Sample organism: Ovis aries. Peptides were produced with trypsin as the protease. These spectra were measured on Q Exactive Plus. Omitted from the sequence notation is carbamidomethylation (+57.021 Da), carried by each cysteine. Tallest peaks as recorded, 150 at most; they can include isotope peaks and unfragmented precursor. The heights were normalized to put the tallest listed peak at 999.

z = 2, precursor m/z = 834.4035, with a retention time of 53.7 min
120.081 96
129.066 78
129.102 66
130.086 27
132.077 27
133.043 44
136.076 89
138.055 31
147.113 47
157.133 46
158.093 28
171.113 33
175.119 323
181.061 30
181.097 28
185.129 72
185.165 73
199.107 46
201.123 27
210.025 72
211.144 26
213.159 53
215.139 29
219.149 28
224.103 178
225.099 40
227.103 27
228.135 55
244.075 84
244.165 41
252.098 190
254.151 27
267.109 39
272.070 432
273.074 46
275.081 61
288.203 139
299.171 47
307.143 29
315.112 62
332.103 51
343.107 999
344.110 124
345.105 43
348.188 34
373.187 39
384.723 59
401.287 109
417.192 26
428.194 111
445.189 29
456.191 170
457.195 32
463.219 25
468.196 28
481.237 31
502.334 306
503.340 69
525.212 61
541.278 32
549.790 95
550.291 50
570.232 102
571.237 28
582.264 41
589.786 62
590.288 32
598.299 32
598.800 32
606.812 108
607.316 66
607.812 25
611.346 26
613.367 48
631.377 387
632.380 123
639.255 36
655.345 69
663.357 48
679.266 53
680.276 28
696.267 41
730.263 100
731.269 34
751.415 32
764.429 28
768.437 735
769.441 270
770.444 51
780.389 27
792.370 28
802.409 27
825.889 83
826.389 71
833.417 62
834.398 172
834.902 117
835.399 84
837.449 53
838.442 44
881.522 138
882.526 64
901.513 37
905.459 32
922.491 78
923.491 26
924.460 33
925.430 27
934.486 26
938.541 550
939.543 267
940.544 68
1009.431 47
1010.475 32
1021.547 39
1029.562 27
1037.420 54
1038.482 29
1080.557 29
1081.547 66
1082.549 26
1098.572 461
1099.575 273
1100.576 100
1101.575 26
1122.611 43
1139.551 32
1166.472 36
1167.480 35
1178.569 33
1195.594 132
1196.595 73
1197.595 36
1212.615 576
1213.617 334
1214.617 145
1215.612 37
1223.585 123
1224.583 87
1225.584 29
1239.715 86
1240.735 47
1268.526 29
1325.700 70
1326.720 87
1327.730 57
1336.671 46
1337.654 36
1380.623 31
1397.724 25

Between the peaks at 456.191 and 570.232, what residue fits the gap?
Measured gap 114.041 versus residue mass 114.043: a match to asparagine (N).

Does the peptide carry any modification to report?
Yes, the following: cyclisation to pyroglutamate on the N-terminus.

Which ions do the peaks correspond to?
175.119 y1, 288.203 y2, 401.287 y3, 502.334 y4, 631.377 y5, 768.437 y6, 881.522 y7, 938.541 y8, 1098.572 y9, 549.790 y9²⁺, 1212.615 y10, 606.812 y10²⁺, 1325.700 y11, 663.357 y11²⁺, 272.070 b2, 343.107 b3, 456.191 b4, 570.232 b5, 730.263 b6, 1037.420 b9, 1166.472 b10, 158.093 y1-NH3, 613.367 y5-H2O, 751.415 y6-NH3, 1080.557 y9-H2O, 1081.547 y9-NH3, 541.278 y9-NH3²⁺, 1195.594 y10-NH3, 598.299 y10-NH3²⁺, 244.075 a2, 315.112 a3, 428.194 a4, 1009.431 a9, 825.889 p-NH3²⁺, 834.398 p²⁺, 157.133 AL-CO internal, 171.113 GL internal, 185.129 AL internal, 215.139 TL internal, 228.135 LN internal, 267.109 HE internal, 275.081 NC internal, 299.171 ALN internal, 332.103 NCG internal, 445.189 LNCG internal, 481.237 LHET internal, 133.043 imm C(cam), 273.074 b2 M+1, 344.110 b3 M+1, 457.195 b4 M+1, 503.340 y4 M+1, 550.291 y9²⁺ M+1, 571.237 b5 M+1, 598.800 y10-NH3²⁺ M+1, 607.316 y10²⁺ M+1, 632.380 y5 M+1, 731.269 b6 M+1, 769.441 y6 M+1, 770.444 y6 M+2, 826.389 p-NH3²⁺ M+1, 834.902 p²⁺ M+1, 835.399 p²⁺ M+2, 882.526 y7 M+1, 939.543 y8 M+1, 940.544 y8 M+2, 1082.549 y9-NH3 M+1, 1099.575 y9 M+1, 1100.576 y9 M+2, 1101.575 y9 M+3, 1167.480 b10 M+1, 1196.595 y10-NH3 M+1, 1197.595 y10-NH3 M+2, 1213.617 y10 M+1, 1214.617 y10 M+2, 1215.612 y10 M+3

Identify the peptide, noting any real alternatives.
1) (-17.03)-QCALNCGLHETLLR | 0.99